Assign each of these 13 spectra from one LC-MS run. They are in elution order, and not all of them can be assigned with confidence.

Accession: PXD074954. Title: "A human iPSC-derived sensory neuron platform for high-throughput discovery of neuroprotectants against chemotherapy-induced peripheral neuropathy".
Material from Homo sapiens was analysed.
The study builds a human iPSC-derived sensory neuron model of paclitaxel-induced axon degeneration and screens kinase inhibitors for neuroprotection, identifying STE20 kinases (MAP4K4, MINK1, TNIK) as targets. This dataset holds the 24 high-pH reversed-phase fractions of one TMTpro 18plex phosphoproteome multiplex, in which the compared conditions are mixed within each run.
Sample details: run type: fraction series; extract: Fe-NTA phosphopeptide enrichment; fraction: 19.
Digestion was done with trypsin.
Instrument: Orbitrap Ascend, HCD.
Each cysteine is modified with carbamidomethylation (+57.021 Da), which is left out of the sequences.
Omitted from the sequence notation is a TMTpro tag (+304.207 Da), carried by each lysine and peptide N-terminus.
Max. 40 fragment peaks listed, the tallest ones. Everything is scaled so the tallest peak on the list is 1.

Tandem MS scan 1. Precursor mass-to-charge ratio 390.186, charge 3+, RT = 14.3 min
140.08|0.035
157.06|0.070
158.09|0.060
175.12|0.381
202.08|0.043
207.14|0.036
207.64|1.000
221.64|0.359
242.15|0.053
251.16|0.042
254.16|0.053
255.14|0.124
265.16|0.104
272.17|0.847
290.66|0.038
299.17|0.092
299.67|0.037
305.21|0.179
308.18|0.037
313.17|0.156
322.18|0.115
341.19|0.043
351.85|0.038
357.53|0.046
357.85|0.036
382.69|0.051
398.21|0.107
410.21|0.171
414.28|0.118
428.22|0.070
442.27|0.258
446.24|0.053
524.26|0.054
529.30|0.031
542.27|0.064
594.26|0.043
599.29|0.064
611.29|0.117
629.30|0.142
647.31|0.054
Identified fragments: y2 (272.17) | y1 (175.12) | b1++ (221.64) | b1 (442.27) | tag ion (305.21) | b3-H2O++ (313.17) | y6-H3PO4 (629.30) | y2-NH3 (255.14) | a1 (414.28) | b3++ (322.18) | b2++ (265.16) | y4-H3PO4 (428.22) | y5-H3PO4 (542.27) | y1-NH3 (158.09) | y2-H2O (254.16) | precursor-H3PO4+++ (357.53) | internal-SN (202.08) | y3-H3PO4 (341.19) | b2 (529.30)
Plausible peptides:
1. HSNSS[Phospho]PR, 95%
PTMs: phosphorylation on S5
Molecular formula: C38[13C]7H75N14[15N]2O18P
Calculated mass: 1167.5358 Da
Stretches of unproven order: S4-S5

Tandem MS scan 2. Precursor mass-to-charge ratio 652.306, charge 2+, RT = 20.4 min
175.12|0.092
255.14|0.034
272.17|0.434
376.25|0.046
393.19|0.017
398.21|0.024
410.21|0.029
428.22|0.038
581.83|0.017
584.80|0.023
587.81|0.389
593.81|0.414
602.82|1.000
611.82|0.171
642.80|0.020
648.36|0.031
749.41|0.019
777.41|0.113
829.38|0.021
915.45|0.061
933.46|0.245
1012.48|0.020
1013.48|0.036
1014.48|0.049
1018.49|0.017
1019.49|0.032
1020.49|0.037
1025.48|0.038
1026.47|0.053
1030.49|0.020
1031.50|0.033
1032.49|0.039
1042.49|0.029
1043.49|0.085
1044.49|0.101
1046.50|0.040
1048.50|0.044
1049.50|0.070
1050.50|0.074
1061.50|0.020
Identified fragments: precursor-H3PO4++ (602.82) | y2 (272.17) | b7-H3PO4 (933.46) | b5 (777.41) | y1 (175.12) | b1 (376.25) | y4-H3PO4 (428.22) | y2-NH3 (255.14) | b4 (648.36) | y8-H3PO4 (829.38) | precursor-H2O++ (642.80) | a5 (749.41)
Plausible peptides:
1. ATGNESS[Phospho]PR isolated at M+1, 85%
PTMs: phosphorylation on S7
Molecular formula: C43[13C]7H85N14[15N]2O22P
Calculated mass: 1301.5937 Da
Stretches of unproven order: T2-N4, S6-S7

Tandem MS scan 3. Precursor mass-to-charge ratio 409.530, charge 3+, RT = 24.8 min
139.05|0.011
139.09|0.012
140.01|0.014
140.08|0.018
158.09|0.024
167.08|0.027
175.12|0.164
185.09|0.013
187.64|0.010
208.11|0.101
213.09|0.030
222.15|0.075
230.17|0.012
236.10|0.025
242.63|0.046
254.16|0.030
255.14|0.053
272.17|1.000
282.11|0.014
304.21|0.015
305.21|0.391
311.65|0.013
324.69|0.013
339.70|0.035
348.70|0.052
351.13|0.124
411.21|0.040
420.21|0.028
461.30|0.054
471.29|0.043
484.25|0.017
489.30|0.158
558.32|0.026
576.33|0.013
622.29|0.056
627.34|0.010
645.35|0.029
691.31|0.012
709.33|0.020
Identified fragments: y2 (272.17) | tag ion (305.21) | y1 (175.12) | b2 (489.30) | a2 (461.30) | y2-NH3 (255.14) | y4++ (242.63) | b2-H2O (471.29) | y2-H2O (254.16) | internal-PD (213.09) | b4-H3PO4 (645.35) | b3-H2O (558.32) | y1-NH3 (158.09) | y4 (484.25) | internal-PD-CO (185.09) | b3 (576.33)
Plausible peptides:
1. PSSS[Phospho]PDPR, 98%
PTMs: phosphorylation on S4
Molecular formula: C42[13C]7H81N12[15N]2O20P
Calculated mass: 1225.5665 Da
Stretches of unproven order: P1-S2, P5-D6

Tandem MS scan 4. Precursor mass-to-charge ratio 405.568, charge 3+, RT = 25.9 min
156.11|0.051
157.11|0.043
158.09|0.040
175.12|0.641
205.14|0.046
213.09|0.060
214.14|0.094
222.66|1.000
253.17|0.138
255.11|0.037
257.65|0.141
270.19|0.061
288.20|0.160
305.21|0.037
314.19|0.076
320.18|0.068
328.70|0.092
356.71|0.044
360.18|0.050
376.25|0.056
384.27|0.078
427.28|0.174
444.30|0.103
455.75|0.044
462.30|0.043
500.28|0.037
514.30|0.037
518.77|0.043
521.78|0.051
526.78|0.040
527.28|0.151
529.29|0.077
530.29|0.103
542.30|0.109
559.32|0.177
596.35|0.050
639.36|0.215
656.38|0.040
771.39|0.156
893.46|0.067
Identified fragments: y3++ (222.66) | y1 (175.12) | y5-NH3 (639.36) | b3 (559.32) | y3-NH3 (427.28) | b5 (771.39) | y4-NH3 (542.30) | y3 (444.30) | y3-NH3++ (214.14) | y5++ (328.70) | y2-NH3 (314.19) | y5-NH3++ (320.18) | internal-LR (270.19) | internal-PD (213.09) | b1 (376.25) | y1-H2O (157.11) | y1-NH3 (158.09) | tag ion (305.21)
Plausible peptides:
1. AS[Dehydrated]NPDLRR, 90%
PTMs: dehydration on S2
Molecular formula: C45[13C]7H88N16[15N]2O15
Calculated mass: 1213.6852 Da
Stretches of unproven order: S2-N3, P4-D5, L6-R7

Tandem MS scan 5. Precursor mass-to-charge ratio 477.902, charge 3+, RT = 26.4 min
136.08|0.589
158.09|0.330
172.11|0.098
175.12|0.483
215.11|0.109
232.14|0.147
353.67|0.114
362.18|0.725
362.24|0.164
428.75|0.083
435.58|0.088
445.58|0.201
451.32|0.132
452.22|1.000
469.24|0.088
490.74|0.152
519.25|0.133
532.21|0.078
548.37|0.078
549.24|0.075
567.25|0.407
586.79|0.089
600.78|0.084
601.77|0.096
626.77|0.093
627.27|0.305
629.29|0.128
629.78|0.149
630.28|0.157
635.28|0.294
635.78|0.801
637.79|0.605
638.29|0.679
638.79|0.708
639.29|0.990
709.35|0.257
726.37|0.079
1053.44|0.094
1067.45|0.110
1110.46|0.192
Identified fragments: y4 (452.22) | y6++ (362.18) | Imm-Y (136.08) | y1 (175.12) | y5 (567.25) | y1-NH3 (158.09) | b4 (709.35) | b1 (362.24) | b6++ (490.74) | y2 (232.14) | b7++ (519.25) | y6-NH3++ (353.67) | y2-NH3 (215.11) | y9-NH3 (1053.44) | b8++ (600.78) | y5-H2O (549.24)
Plausible peptides:
1. GYS[Dehydrated]DRDGYGR, 80%
2. GYSD[Dehydrated]RDGYGR, 5%

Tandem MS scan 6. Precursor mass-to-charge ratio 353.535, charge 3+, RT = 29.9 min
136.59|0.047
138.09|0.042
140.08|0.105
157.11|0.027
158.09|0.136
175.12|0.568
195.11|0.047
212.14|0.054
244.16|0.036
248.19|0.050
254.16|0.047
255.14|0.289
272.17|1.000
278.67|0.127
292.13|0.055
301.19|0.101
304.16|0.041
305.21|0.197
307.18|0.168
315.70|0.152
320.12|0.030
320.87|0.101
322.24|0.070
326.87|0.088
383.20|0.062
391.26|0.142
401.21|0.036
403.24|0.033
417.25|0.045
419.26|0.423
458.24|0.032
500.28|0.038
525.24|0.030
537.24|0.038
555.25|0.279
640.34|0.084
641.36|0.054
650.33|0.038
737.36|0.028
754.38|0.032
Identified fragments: y2 (272.17) | y1 (175.12) | b1 (419.26) | y2-NH3 (255.14) | tag ion (305.21) | a1 (391.26) | y1-NH3 (158.09) | y6 (640.34) | y3-H2O (383.20) | b4-NH3 (641.36) | y2++ (136.59) | y2-H2O (254.16) | y3 (401.21) | y4 (458.24) | y1-H2O (157.11)
Plausible peptides:
1. NLS[Dehydrated]GEPR, 90%
PTMs: dehydration on S3
Molecular formula: C39[13C]7H76N12[15N]2O14
Calculated mass: 1057.5841 Da
Stretches of unproven order: L2-S3

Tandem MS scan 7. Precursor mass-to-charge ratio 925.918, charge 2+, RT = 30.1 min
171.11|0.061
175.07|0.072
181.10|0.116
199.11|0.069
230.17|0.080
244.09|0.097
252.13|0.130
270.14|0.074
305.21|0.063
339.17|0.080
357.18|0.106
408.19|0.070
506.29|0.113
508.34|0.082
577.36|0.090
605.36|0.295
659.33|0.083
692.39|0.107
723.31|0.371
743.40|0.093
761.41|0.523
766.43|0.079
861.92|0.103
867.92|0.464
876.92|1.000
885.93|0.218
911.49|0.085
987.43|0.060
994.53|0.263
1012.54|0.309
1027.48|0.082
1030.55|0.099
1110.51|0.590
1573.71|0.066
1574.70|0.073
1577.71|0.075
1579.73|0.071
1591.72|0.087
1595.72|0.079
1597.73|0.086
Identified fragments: precursor-H3PO4++ (876.92) | b8-H2O (1110.51) | b5-H3PO4 (761.41) | y8 (723.31) | b3 (605.36) | internal-PAT-H2O (252.13) | internal-TP-H2O (181.10) | b2 (506.29) | b4 (692.39) | internal-PTAS (357.18) | b8-H3PO4 (1030.55) | a3 (577.36) | b7 (1027.48) | internal-PAT (270.14) | y2-H2O (175.07) | internal-TP (199.11) | tag ion (305.21) | internal-TP-CO (171.11)
Plausible peptides:
1. SNVSS[Phospho]PATPTASSSSS, 85%
PTMs: phosphorylation on S5
Molecular formula: C65[13C]7H121N18[15N]2O34P
Calculated mass: 1849.8267 Da
Stretches of unproven order: S1-N2, S5-A7, P9-S16

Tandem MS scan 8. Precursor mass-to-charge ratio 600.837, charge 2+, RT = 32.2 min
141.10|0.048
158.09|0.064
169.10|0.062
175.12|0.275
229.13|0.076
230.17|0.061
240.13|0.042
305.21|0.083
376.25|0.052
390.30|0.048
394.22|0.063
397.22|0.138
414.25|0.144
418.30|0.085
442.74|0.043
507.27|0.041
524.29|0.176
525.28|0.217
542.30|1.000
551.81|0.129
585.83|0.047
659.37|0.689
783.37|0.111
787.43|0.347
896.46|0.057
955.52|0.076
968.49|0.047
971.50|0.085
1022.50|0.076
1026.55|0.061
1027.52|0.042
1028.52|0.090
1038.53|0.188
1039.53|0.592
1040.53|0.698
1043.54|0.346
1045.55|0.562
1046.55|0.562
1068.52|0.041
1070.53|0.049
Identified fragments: y5 (542.30) | b4 (659.37) | b5 (787.43) | y1 (175.12) | y5-NH3 (525.28) | y4 (414.25) | y4-NH3 (397.22) | y8 (783.37) | b1 (418.30) | tag ion (305.21) | y2-NH3 (229.13) | b7 (955.52) | y1-NH3 (158.09) | internal-PA (169.10) | b8 (1026.55) | internal-PA-CO (141.10) | a1 (390.30) | internal-PAA (240.13)
Plausible peptides:
1. LS[Dehydrated]GDQPAAR, 80%
2. LSGD[Dehydrated]QPAAR, 5%

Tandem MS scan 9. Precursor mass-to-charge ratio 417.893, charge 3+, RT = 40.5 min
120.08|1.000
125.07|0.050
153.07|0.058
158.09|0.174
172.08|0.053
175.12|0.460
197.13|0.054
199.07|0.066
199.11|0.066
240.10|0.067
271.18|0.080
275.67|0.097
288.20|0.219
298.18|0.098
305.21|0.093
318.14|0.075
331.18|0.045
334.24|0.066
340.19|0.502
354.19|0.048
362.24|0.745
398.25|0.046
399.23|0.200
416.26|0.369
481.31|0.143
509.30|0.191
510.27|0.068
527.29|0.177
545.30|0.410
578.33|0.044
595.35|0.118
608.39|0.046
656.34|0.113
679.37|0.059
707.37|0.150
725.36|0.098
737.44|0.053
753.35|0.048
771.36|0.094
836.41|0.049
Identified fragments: Imm-F (120.08) | b1 (362.24) | y1 (175.12) | y4 (545.30) | y3 (416.26) | y2 (288.20) | y3-NH3 (399.23) | b2 (509.30) | y4-H2O (527.29) | y1-NH3 (158.09) | b4 (707.37) | a2 (481.31) | y5-H2O (656.34) | y6-H2O (725.36) | tag ion (305.21) | y2-NH3 (271.18) | internal-S[Dehydrated]E (199.07) | a1 (334.24) | a4 (679.37) | b5 (836.41) | y3-H2O (398.25) | b3 (578.33)
Plausible peptides:
1. GFS[Dehydrated]EEQLR, 85%
PTMs: dehydration on S3
Molecular formula: C49[13C]7H87N13[15N]2O17
Calculated mass: 1250.6580 Da
Stretches of unproven order: none

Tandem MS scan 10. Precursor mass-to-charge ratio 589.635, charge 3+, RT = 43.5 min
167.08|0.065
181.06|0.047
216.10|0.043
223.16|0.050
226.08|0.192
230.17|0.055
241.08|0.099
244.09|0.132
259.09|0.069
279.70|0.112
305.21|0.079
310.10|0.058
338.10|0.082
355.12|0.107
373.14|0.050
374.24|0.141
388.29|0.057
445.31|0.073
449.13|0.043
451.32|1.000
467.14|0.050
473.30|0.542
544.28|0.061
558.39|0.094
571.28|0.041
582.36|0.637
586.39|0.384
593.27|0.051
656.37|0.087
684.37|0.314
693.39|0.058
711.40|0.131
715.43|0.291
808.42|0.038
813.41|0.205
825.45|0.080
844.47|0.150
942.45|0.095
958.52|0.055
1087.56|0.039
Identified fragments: y1 (451.32) | y2 (582.36) | b2-H3PO4 (473.30) | b3-H3PO4 (586.39) | b3 (684.37) | b4-H3PO4 (715.43) | b4 (813.41) | internal-EN-H2O (226.08) | b5-H3PO4 (844.47) | internal-EN (244.09) | y3 (711.40) | internal-EEN-H2O (355.12) | internal-EE-H2O (241.08) | b5 (942.45) | a3 (656.37) | y4 (825.45) | tag ion (305.21) | internal-EE (259.09) | y3-H2O (693.39) | b6-H3PO4 (958.52) | internal-EEN (373.14) | internal-EN-CO (216.10) | b2 (571.28) | b7-H3PO4 (1087.56) | y4-NH3 (808.42)
Plausible peptides:
1. S[Phospho]VIEENEMK, 99%
PTMs: phosphorylation on S1
Molecular formula: C60[13C]14H126N13[15N]4O27PS
Calculated mass: 1765.8818 Da
Stretches of unproven order: S1-V2

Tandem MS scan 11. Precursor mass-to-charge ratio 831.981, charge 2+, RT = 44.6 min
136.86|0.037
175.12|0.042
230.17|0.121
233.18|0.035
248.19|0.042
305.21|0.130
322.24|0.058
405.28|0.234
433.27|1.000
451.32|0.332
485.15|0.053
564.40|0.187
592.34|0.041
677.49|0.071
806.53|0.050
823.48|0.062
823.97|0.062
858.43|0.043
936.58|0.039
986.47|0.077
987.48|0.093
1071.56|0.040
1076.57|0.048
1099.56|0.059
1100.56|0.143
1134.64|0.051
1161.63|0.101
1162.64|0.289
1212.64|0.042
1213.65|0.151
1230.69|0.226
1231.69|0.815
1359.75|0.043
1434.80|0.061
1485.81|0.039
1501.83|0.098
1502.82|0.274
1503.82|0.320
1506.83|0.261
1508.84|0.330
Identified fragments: b1 (433.27) | y1 (451.32) | a1 (405.28) | y8 (1230.69) | y2 (564.40) | tag ion (305.21) | b6 isotope (987.48) | b6 (986.47) | y3 (677.49) | b7 (1099.56) | y4 (806.53) | b8 (1212.64) | a7 (1071.56)
Plausible peptides:
1. QPS[Dehydrated]EEEIIK, 75%
2. QPSE[Dehydrated]EEIIK, 5%
3. QPSEE[Dehydrated]EIIK, 5%

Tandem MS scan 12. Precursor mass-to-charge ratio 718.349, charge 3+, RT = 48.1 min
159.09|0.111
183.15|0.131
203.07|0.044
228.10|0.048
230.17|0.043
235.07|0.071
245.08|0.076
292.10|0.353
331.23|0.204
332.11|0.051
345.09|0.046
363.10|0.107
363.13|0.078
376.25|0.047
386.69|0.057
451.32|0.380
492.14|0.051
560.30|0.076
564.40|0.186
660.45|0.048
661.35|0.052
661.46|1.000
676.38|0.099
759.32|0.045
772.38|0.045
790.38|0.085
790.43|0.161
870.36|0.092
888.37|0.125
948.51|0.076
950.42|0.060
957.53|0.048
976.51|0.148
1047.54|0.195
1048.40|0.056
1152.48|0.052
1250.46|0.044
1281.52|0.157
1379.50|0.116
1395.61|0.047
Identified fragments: y3 (661.46) | y1 (451.32) | y3++ (331.23) | y2 (564.40) | b9-H3PO4 (1281.52) | b5 (888.37) | b9 (1379.50) | internal-CSD (363.10) | b5-H2O (870.36) | b5-H3PO4 (790.38) | internal-DE (245.08) | b3-H3PO4 (560.30) | b6-H3PO4 (950.42) | b6 (1048.40) | b8-H3PO4 (1152.48) | b4-H3PO4 (661.35) | internal-ECSD (492.14) | internal-SDE (332.11) | b1 (376.25) | internal-CSD-H2O (345.09) | b4 (759.32) | internal-SD (203.07) | b8 (1250.46)
Plausible peptides:
1. AS[Phospho]DTECSDEIPLK, 95%
PTMs: phosphorylation on S2
Molecular formula: C75[13C]14H148N17[15N]4O35PS
Calculated mass: 2152.0256 Da
Stretches of unproven order: S2-T4, S7-D8

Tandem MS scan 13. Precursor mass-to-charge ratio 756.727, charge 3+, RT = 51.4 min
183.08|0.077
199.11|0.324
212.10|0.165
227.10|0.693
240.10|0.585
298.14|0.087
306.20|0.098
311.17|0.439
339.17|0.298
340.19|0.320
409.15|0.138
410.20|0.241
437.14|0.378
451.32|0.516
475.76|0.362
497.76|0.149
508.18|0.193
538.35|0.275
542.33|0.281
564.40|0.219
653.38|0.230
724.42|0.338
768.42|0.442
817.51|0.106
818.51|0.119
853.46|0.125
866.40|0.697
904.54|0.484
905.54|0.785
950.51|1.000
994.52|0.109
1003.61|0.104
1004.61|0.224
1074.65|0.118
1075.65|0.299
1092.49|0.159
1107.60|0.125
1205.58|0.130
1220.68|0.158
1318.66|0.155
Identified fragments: y6 (950.51) | b5 (866.40) | internal-PE (227.10) | y1 (451.32) | b5-H3PO4 (768.42) | y6++ (475.76) | y4 (724.42) | internal-PE-CO (199.11) | internal-PEL (340.19) | b3-H3PO4 (542.33) | y2 (538.35) | y3 (653.38) | b7 (1092.49) | b9-H3PO4 (1220.68) | b9 (1318.66) | b8 (1205.58) | y5 (853.46) | b8-H3PO4 (1107.60) | b7-H3PO4 (994.52) | internal-PEA (298.14)
Plausible peptides:
1. PAS[Phospho]PEPELLPEADSK, 99%
PTMs: phosphorylation on S3
Molecular formula: C85[13C]14H161N18[15N]4O35P
Calculated mass: 2267.1583 Da
Stretches of unproven order: P1-E5, P6-E7